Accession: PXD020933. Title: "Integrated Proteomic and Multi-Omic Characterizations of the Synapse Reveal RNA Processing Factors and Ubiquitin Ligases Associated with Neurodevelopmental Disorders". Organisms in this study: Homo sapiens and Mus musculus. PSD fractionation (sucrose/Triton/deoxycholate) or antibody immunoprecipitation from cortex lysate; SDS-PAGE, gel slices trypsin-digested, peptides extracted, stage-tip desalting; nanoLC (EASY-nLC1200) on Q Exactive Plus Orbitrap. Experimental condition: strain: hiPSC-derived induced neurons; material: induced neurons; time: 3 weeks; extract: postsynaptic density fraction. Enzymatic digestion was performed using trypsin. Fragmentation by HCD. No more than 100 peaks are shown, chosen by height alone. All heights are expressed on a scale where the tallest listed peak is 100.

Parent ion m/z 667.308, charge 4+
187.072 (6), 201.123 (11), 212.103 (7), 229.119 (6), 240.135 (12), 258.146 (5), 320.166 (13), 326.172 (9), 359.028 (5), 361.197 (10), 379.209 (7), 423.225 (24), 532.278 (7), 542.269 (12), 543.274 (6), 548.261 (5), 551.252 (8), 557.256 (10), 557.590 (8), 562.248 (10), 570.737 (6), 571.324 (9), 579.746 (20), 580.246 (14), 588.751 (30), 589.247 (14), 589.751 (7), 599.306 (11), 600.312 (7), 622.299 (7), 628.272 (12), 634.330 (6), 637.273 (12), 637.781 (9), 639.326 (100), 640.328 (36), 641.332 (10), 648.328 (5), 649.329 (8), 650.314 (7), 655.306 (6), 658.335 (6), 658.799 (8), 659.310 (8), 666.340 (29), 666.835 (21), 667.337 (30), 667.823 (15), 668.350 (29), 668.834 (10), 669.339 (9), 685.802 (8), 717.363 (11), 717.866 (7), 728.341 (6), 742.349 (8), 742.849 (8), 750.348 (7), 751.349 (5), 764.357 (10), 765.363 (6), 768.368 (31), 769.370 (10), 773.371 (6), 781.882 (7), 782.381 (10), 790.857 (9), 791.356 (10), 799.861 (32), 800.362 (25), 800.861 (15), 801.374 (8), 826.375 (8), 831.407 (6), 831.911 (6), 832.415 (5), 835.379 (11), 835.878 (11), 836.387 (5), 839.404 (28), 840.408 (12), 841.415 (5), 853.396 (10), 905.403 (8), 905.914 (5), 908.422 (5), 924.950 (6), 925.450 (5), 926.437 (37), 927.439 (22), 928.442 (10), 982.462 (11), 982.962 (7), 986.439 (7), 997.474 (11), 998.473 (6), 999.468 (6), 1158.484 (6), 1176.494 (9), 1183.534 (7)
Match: EKTATC(cam)HSSSSPPIDAASAEPYGFR (prob. 0.99)
Mods: carbamidomethylation on C6
Calculated monoisotopic mass: 2665.2078 Da
Share of listed intensity explained: 64%
Bonds covered: 14 of 24
Protein match: Microtubule-associated protein 1B (MAP1B, P46821)
Protein positions: 1809-1833
Protein's organism: Homo sapiens
Neutral mass: 2665.203 Da
Peak assignments: 187.072 = internal DA, 201.123 = internal ID-CO, 229.119 = internal ID, 240.135 = b2-H2O, 258.146 = b2, 320.166 = y5²⁺, 326.172 = internal PID, 361.197 = y3-H2O, 379.209 = y3, 423.225 = internal PPID, 542.269 = y4, 543.274 = y4 isotope, 557.256 = b16³⁺, 557.590 = b16³⁺ isotope, 579.746 = b11-H2O²⁺, 580.246 = b11-H2O²⁺ isotope, 588.751 = b11²⁺, 622.299 = y5-NH3, 628.272 = b12-H2O²⁺, 637.273 = b12²⁺, 637.781 = b12²⁺ isotope, 639.326 = y5, 640.328 = y5 isotope, 641.332 = y5 2nd isotope, 659.310 = y19³⁺, 685.802 = b13²⁺, 742.349 = b14²⁺, 742.849 = b14²⁺ isotope, 768.368 = y6, 769.370 = y6 isotope, 790.857 = b15-H2O²⁺, 791.356 = b15-H2O²⁺ isotope, 799.861 = b15²⁺, 800.362 = b15²⁺ isotope, 800.861 = b15²⁺ 2nd isotope, 826.375 = b16-H2O²⁺, 835.379 = b16²⁺, 835.878 = b16²⁺ isotope, 836.387 = b16²⁺ 2nd isotope, 839.404 = y7, 840.408 = y7 isotope, 841.415 = y7 2nd isotope, 905.403 = b18-H2O²⁺, 908.422 = y8-H2O, 926.437 = y8, 927.439 = y8 isotope, 928.442 = y8 2nd isotope, 997.474 = y9, 998.473 = y9 isotope, 999.468 = y9 2nd isotope, 1158.484 = b11-H2O, 1176.494 = b11, 1183.534 = y11